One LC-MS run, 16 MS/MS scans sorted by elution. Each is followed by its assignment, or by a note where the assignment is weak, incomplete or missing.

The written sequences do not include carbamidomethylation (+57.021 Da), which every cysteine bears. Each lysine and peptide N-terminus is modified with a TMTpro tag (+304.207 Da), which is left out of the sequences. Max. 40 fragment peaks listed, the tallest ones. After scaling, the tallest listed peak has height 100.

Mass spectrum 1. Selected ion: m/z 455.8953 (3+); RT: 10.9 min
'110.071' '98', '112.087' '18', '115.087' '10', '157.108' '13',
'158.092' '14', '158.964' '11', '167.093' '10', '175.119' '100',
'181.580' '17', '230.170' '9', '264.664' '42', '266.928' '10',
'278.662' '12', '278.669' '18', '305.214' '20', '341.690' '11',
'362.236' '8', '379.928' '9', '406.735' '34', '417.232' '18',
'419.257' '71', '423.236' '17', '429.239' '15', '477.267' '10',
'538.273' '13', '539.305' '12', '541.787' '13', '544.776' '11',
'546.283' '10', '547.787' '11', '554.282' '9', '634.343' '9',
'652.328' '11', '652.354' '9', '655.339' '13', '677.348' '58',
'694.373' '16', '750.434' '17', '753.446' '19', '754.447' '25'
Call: GGHSS(ph)PQRR, 65%; or GGHS(ph)SPQRR, 35%
These differ only in where the modification sits.
Observed mass: 1364.664 Da
Assigned peaks under the best match: 110.071 [imm(H)] | 112.087 [imm(R-NH3)] | 157.108 [y1-H2O] | 158.092 [y1-NH3] | 175.119 [y1] | 278.662 [b3++] | 278.669 [y4++] | 305.214 [tag ion] | 362.236 [b1] | 419.257 [b2] | 423.236 [p-H3PO4+++] | 539.305 [y4-NH3]

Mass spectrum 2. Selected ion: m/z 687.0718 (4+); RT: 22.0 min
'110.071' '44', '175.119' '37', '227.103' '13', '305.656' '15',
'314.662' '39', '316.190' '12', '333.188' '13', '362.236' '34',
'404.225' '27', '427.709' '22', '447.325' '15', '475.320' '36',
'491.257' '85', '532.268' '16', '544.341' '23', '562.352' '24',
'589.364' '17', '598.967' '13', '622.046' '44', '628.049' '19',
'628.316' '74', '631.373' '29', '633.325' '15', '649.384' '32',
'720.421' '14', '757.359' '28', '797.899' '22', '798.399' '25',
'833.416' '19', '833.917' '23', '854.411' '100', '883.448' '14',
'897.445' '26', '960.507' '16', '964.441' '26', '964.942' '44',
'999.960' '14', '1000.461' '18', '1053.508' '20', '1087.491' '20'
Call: GLSSAGGGS(ph)PHREDAQPEHSASAR, 99%
Monoisotopic mass: 2744.2588 Da
Observed mass: 2744.258 Da
Order not fixed by the main ion series: G6-D14, A15-Q16, S22-A23
Assigned peaks: 110.071 [imm(H)] | 175.119 [y1] | 227.103 [PE internal] | 305.656 [y6-H2O++] | 314.662 [y6++] | 333.188 [y3] | 362.236 [b1] | 404.225 [y4] | 427.709 [y8++] | 447.325 [a2] | 475.320 [b2] | 491.257 [y5] | 544.341 [b3-H2O] | 562.352 [b3] | 628.316 [y6] | 631.373 [b4-H2O] | 649.384 [b4] | 720.421 [b5] | 757.359 [y7] | 797.899 [b14-H3PO4++] | 798.399 [b14-H3PO4++ isotope] | 833.416 [b15-H3PO4++] | 833.917 [b15-H3PO4++ isotope] | 854.411 [y8] | 897.445 [b16-H3PO4++] | 960.507 [b9-H3PO4] | 999.960 [y20-H3PO4++] | 1000.461 [y20-H3PO4++ isotope] | 1053.508 [y10]

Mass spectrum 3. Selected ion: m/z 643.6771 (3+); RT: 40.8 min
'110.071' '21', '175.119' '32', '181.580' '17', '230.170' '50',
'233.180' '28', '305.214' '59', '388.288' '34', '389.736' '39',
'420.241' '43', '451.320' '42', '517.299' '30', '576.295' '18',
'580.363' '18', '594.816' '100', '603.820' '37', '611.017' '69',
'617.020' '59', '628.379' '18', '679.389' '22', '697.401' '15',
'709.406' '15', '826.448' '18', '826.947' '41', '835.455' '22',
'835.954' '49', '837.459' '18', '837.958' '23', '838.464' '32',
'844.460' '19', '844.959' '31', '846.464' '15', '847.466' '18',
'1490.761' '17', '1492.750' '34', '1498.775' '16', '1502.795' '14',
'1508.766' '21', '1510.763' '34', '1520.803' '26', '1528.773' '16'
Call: DSS(ph)GGKEEK, 60%; or DS(ph)SGGKEEK, 35%
These differ only in where the modification sits.
Observed mass: 1928.009 Da
Assigned peaks under the best match: 305.214 [tag ion] | 420.241 [b1] | 451.320 [y1] | 576.295 [b3-H3PO4] | 580.363 [y2] | 611.017 [p-H3PO4+++] | 628.379 [y6++] | 709.406 [y3] | 1492.750 [y8-NH3]

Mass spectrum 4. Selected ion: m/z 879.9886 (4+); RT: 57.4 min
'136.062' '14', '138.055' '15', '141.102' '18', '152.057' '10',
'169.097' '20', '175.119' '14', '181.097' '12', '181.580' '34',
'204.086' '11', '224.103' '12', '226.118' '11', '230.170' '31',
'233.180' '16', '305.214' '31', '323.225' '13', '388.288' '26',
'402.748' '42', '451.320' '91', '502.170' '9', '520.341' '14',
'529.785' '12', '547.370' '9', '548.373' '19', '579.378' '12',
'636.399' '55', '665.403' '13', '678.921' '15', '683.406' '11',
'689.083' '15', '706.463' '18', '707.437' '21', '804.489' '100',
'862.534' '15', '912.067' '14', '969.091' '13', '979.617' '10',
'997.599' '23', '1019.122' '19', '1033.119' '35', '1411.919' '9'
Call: KNQKPSQVNGAPGS(ph)PTEPAGQK, 85%; or KNQKPSQVNGAPGSPT(ph)EPAGQK, 15%
These differ only in where the modification sits.
Monoisotopic mass: 3515.9244 Da
Observed mass: 3515.925 Da
Order not fixed by the main ion series: K1-Q3, P5-Q7, P12-E17
Assigned peaks under the best match: 141.102 [AP-CO internal] | 169.097 [AP internal] | 226.118 [GAP internal] | 305.214 [tag ion] | 402.748 [y5++] | 451.320 [y1] | 579.378 [y2] | 636.399 [y3] | 665.403 [b10+++] | 689.083 [b11+++] | 706.463 [b4++] | 707.437 [y4] | 804.489 [y5] | 862.534 [b7++] | 912.067 [b8++] | 969.091 [b9++] | 979.617 [b3] | 997.599 [b10++] | 1033.119 [b11++] | 1411.919 [b4]

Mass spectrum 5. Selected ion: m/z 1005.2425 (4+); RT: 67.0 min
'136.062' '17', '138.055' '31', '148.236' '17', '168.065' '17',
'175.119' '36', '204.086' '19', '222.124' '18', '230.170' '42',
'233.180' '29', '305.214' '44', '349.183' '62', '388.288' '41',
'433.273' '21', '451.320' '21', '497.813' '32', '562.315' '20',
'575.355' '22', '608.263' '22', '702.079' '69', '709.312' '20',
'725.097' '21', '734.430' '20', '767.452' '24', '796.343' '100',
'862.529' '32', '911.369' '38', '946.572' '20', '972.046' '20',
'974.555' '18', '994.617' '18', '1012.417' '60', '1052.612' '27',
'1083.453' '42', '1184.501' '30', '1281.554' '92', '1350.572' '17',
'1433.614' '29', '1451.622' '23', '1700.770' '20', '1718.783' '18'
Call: QEKPAEKPAET(ph)PVATS(ph)PTATDSTSGDSSR, 95%
Monoisotopic mass: 4016.9439 Da
Observed mass: 4016.941 Da
Order not fixed by the main ion series: P4-K7, P8-A9, E10-S16, S24-D26
Assigned peaks: 175.119 [y1] | 305.214 [tag ion] | 349.183 [y3] | 433.273 [b1] | 497.813 [b3++] | 562.315 [b2] | 575.355 [b7+++] | 608.263 [y6] | 709.312 [y7] | 796.343 [y8] | 862.529 [b7++] | 911.369 [y9] | 946.572 [b9++] | 994.617 [b3] | 1012.417 [y10] | 1052.612 [b11-H3PO4++] | 1083.453 [y11] | 1184.501 [y12] | 1281.554 [y13] | 1350.572 [y14-H3PO4] | 1451.622 [y15-H3PO4] | 1718.783 [y18-H3PO4]

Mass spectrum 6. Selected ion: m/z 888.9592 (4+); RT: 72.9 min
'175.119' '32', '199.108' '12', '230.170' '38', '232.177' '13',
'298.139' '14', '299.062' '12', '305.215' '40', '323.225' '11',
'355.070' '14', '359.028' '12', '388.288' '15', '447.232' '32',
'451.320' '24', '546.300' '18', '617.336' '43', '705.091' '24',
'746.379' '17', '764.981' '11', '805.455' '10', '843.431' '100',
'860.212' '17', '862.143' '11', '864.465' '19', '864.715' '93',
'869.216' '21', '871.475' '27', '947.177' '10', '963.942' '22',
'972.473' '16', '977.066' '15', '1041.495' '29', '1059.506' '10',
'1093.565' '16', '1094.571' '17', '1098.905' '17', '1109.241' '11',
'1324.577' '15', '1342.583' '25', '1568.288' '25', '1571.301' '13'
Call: LT(ph)MLESPLEGISHYHINLDETQVPK, 60%
Observed mass: 3551.808 Da
Assigned peaks: 305.215 [tag ion] | 451.320 [y1] | 843.431 [b4] | 864.465 [p-H3PO4++++] | 972.473 [b5] | 1041.495 [b6-H2O] | 1059.506 [b6]

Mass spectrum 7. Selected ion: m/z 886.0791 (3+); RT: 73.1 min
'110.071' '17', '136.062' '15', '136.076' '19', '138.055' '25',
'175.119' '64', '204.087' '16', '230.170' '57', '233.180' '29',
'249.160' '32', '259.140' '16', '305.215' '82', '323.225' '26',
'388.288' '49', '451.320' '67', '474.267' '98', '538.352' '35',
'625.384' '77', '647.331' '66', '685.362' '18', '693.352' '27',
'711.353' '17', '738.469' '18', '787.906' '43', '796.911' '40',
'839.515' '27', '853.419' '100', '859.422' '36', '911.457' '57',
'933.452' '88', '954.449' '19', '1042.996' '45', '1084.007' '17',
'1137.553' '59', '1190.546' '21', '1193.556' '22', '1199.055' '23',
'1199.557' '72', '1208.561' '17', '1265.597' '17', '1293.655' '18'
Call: SWDSSSPVDRPEPEAAS(ph)PTTR, 90%
Monoisotopic mass: 2655.2138 Da
Observed mass: 2655.215 Da
Order not fixed by the main ion series: S1-D3, P7-D9, P11-S17, P18-T20
Assigned peaks: 175.119 [y1] | 259.140 [y2-NH3] | 305.215 [tag ion] | 474.267 [y4] | 647.331 [y12-H3PO4++] | 685.362 [y7-H3PO4] | 693.352 [b3] | 711.353 [b10++] | 853.419 [p-H3PO4+++] | 911.457 [y9-H3PO4] | 933.452 [y18-H3PO4++] | 954.449 [b6] | 1042.996 [b17-H3PO4++] | 1084.007 [y20-H3PO4++] | 1137.553 [y11-H3PO4] | 1265.597 [b9] | 1293.655 [y12-H3PO4]

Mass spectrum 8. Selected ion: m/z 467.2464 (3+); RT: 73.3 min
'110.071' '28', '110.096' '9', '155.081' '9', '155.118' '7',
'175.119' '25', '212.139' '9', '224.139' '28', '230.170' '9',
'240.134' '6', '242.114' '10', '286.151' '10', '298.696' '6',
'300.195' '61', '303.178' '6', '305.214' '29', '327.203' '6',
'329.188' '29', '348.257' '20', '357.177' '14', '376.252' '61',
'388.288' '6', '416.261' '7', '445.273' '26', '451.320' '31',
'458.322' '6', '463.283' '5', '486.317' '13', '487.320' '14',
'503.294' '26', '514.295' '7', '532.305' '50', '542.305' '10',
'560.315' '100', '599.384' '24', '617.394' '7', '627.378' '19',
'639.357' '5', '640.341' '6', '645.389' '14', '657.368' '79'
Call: ASS(ph)LPGSLQR, 90%; or AS(ph)SLPGSLQR, 5%
These differ only in where the modification sits.
Monoisotopic mass: 1398.7193 Da
Observed mass: 1398.717 Da
Order not fixed by the main ion series: S3-L4
Assigned peaks under the best match: 155.081 [PG internal] | 175.119 [y1] | 242.114 [PGS internal] | 286.151 [y2-NH3] | 303.178 [y2] | 305.214 [tag ion] | 329.188 [y6++] | 348.257 [a1] | 376.252 [b1] | 416.261 [y3] | 445.273 [b2-H2O] | 463.283 [b2] | 503.294 [y4] | 532.305 [b3-H3PO4] | 542.305 [y5-H2O] | 560.315 [y5] | 639.357 [y6-H2O] | 640.341 [y6-NH3] | 645.389 [b4-H3PO4] | 657.368 [y6]

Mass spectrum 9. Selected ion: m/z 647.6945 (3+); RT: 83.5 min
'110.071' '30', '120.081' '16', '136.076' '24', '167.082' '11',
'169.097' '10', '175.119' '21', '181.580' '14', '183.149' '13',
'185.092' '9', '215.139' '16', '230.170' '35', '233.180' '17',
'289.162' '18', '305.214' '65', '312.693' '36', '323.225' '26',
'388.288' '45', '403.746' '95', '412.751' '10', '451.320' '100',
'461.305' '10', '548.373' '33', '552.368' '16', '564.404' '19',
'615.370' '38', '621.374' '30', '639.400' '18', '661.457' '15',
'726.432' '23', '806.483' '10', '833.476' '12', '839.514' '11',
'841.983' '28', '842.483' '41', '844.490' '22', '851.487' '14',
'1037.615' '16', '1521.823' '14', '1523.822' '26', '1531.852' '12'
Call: YRLS(ph)PTLSSTK, 99%
Monoisotopic mass: 1940.0629 Da
Observed mass: 1940.062 Da
Order not fixed by the main ion series: Y1-R2, L3-S4, P5-T6
Assigned peaks: 136.076 [imm(Y)] | 305.214 [tag ion] | 312.693 [b2++] | 403.746 [b4-H3PO4++] | 451.320 [y1] | 552.368 [y2] | 639.400 [y3] | 726.432 [y4] | 806.483 [b4-H3PO4] | 839.514 [y5] | 1037.615 [y7]

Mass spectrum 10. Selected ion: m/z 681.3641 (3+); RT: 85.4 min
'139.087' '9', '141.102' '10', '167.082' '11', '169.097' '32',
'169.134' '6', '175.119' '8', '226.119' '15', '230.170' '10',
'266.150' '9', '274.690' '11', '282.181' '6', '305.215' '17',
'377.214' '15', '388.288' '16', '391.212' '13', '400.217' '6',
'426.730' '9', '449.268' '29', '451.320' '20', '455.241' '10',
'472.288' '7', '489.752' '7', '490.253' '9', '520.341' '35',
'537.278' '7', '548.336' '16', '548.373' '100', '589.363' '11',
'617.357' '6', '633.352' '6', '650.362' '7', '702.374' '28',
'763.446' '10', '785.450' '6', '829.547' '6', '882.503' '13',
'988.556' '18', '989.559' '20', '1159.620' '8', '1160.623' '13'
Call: GSPSS(ph)PAGSTPAIPK, 85%
Monoisotopic mass: 2041.0742 Da
Observed mass: 2041.070 Da
Order not fixed by the main ion series: G1-S2, P3-S4, S5-T10, P11-I13
Assigned peaks: 226.119 [PAG internal] | 274.690 [y2++] | 282.181 [PAI internal] | 305.215 [tag ion] | 449.268 [b2] | 451.320 [y1] | 548.373 [y2] | 633.352 [b4] | 702.374 [b5-H3PO4] | 829.547 [y5]

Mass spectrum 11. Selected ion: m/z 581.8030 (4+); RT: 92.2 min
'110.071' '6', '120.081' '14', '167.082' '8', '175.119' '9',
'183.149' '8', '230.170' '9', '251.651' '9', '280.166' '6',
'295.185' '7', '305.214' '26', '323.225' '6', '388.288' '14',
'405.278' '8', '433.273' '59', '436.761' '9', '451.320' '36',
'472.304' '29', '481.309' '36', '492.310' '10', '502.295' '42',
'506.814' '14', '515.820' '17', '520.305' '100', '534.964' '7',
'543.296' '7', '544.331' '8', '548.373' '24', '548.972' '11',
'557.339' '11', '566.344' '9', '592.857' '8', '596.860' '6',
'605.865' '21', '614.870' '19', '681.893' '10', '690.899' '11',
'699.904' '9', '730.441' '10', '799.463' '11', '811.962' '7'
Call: QSPIST(ph)PTS(ph)PGSLRK, 55%; or QSPIS(ph)TPTS(ph)PGSLRK, 30%; or QSPIST(ph)PTSPGS(ph)LRK, 5%
These differ only in where the modification sits.
Observed mass: 2323.183 Da
Assigned peaks under the best match: 305.214 [tag ion] | 405.278 [a1] | 433.273 [b1] | 451.320 [y1] | 472.304 [y6-H2O++] | 481.309 [y6++] | 492.310 [a2] | 502.295 [b2-H2O] | 515.820 [y7-H3PO4++] | 520.305 [b2] | 566.344 [y8-H3PO4++] | 614.870 [y9-H3PO4++] | 730.441 [b4] | 799.463 [b5-H2O]

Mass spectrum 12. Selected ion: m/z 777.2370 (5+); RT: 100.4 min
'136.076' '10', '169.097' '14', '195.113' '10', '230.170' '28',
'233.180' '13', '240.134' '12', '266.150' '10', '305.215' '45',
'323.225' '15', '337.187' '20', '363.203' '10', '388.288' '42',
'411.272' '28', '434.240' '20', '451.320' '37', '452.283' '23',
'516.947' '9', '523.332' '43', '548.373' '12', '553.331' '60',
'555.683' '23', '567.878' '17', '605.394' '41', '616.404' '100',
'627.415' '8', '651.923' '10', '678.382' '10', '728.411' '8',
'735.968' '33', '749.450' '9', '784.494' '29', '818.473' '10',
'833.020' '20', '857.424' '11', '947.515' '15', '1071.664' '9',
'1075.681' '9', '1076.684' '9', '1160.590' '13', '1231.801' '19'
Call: FTPPAESGS(ph)PSKETLPPPAAPPKPGK, 70%; or FTPPAES(ph)GSPSKETLPPPAAPPKPGK, 20%; or FTPPAESGSPS(ph)KETLPPPAAPPKPGK, 5%
These differ only in where the modification sits.
Observed mass: 3881.149 Da
Assigned peaks under the best match: 169.097 [PA internal] | 195.113 [PP internal] | 240.134 [PAA internal] | 266.150 [PPA internal] | 305.215 [tag ion] | 337.187 [PPAA internal] | 363.203 [PPPA internal] | 411.272 [y6+++] | 434.240 [PPPAA internal] | 451.320 [y1] | 452.283 [b1] | 523.332 [y10+++] | 553.331 [b2] | 555.683 [y11+++] | 567.878 [y5++] | 605.394 [y3] | 616.404 [y6++] | 627.415 [PPK internal] | 651.923 [y7++] | 735.968 [y9++] | 784.494 [y10++] | 818.473 [b5] | 833.020 [y11++] | 947.515 [b6] | 1160.590 [b9-H3PO4] | 1231.801 [y6]

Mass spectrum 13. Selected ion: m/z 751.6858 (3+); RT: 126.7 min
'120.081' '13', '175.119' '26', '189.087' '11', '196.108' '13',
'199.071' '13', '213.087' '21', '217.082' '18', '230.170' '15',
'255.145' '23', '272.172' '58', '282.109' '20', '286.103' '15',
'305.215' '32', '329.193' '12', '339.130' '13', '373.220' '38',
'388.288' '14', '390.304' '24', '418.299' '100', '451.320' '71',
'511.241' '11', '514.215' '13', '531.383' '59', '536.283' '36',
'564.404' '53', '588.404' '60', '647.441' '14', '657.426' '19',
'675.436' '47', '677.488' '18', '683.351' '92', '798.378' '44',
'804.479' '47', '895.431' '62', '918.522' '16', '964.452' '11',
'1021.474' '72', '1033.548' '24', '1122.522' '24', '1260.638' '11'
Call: LLGSENDTGS(ph)PDFYTPR, 99%
Monoisotopic mass: 2252.0323 Da
Observed mass: 2252.036 Da
Order not fixed by the main ion series: T8-S10
Assigned peaks: 120.081 [imm(F)] | 175.119 [y1] | 189.087 [SE-CO internal] | 199.071 [SE-H2O internal] | 213.087 [PD internal] | 217.082 [SE internal] | 255.145 [y2-NH3] | 272.172 [y2] | 305.215 [tag ion] | 373.220 [y3] | 390.304 [a1] | 418.299 [b1] | 511.241 [y9-H3PO4++] | 531.383 [b2] | 536.283 [y4] | 588.404 [b3] | 647.441 [a4] | 657.426 [b4-H2O] | 675.436 [b4] | 683.351 [y5] | 798.378 [y6] | 804.479 [b5] | 895.431 [y7] | 918.522 [b6] | 964.452 [y8-H3PO4] | 1021.474 [y9-H3PO4] | 1033.548 [b7] | 1122.522 [y10-H3PO4] | 1260.638 [b10-H3PO4]

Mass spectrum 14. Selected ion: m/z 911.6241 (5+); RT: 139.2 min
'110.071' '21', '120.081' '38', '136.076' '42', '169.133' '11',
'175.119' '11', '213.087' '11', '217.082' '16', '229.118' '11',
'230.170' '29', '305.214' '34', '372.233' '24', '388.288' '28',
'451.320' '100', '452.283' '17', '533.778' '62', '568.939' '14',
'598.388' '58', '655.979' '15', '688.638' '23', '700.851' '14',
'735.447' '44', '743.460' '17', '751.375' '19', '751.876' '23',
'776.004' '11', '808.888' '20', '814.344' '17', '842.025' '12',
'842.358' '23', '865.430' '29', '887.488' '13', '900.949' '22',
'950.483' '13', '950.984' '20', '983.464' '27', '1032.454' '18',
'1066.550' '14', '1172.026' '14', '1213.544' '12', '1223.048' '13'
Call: RGRS(ph)PQPPAEEDEDDFDDTLVAIDTYNCDLHFK, 90%
Monoisotopic mass: 4553.0979 Da
Observed mass: 4553.084 Da
Order not fixed by the main ion series: R1-Q6, P7-D12, E13-D15, F16-D17, T19-L20, Y26-L30
Assigned peaks: 110.071 [imm(H)] | 120.081 [imm(F)] | 136.076 [imm(Y)] | 217.082 [DT internal] | 229.118 [ID internal] | 305.214 [tag ion] | 372.233 [b4-H3PO4++] | 451.320 [y1] | 533.778 [b6++] | 568.939 [b12+++] | 598.388 [y2] | 688.638 [b15+++] | 700.851 [y8++] | 735.447 [y3] | 743.460 [b4-H3PO4] | 751.375 [y9++] | 751.876 [y9++ isotope] | 776.004 [b17+++] | 808.888 [y10++] | 814.344 [b18+++] | 865.430 [y11++] | 900.949 [y12++] | 950.483 [y13++] | 950.984 [y13++ isotope] | 983.464 [b15-H3PO4++] | 1032.454 [b15++] | 1066.550 [b6] | 1172.026 [b18-H3PO4++]

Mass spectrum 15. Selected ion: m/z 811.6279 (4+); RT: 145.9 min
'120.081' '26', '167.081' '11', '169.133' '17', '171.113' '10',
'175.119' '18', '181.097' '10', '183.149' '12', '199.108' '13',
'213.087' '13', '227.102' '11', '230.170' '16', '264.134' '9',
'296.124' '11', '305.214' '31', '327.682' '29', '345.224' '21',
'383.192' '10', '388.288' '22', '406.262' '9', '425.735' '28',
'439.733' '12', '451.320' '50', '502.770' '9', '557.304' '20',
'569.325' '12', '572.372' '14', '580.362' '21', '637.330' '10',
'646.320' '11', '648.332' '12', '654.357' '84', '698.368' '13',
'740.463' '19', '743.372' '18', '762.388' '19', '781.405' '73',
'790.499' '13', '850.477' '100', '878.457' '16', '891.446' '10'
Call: TYET(ph)PPPS(ph)PGLDPTFSNQPVPPDAVR, 60%; or TYET(ph)PPPSPGLDPTFS(ph)NQPVPPDAVR, 15%; or TYET(ph)PPPSPGLDPT(ph)FSNQPVPPDAVR, 10%
These differ only in where the modification sits.
Observed mass: 3242.482 Da
Assigned peaks under the best match: 120.081 [imm(F)] | 171.113 [GL internal] | 175.119 [y1] | 181.097 [PT-H2O internal] | 199.108 [PT internal] | 213.087 [DP internal] | 305.214 [tag ion] | 327.682 [y6++] | 345.224 [y3] | 383.192 [PGLD internal] | 406.262 [b1] | 557.304 [y5] | 569.325 [b2] | 637.330 [y6-NH3] | 654.357 [y6] | 698.368 [b3] | 781.405 [b4-H3PO4] | 850.477 [y8] | 878.457 [b5-H3PO4]

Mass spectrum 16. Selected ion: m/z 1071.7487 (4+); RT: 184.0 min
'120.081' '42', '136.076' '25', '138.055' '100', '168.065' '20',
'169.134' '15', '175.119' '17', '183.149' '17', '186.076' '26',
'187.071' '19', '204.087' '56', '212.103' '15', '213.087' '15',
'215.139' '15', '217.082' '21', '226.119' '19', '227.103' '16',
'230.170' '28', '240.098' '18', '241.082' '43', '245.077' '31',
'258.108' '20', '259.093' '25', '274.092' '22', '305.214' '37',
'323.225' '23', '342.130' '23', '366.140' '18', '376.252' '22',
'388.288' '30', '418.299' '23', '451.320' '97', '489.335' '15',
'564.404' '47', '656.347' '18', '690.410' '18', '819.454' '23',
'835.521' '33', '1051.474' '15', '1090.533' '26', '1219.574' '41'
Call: ALENGDADEPS(ph)FSDPEDFVDDVSEEELLGDVLK, 20%; or ALENGDADEPSFS(ph)DPEDFVDDVSEEELLGDVLK, 20%; or ALENGDADEPSFSDPEDFVDDVS(ph)EEELLGDVLK, 20%
These differ only in where the modification sits.
Observed mass: 4282.966 Da
Assigned peaks under the best match: 120.081 [imm(F)] | 305.214 [tag ion] | 342.130 [DEP internal] | 376.252 [b1] | 451.320 [y1] | 489.335 [b2] | 564.404 [y2] | 835.521 [y5] | 1090.533 [b8] | 1219.574 [b9]

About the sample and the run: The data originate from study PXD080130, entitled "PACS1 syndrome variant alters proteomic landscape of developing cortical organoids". Organism(s): Homo sapiens. Organoids were sonicated and digested with trypsin on S-Traps, then labelled in five TMTpro 16-plexes with a pooled reference channel. Peptides were split for high-pH reverse-phase fractionation (8 fractions) and Fe-NTA phosphopeptide enrichment (5 fractions), then analysed on an Orbitrap Fusion Lumos. Sample conditions: material: cortical organoids. The peptides result from digestion with trypsin. Precursors were fragmented using HCD; instrument: Orbitrap Fusion Lumos.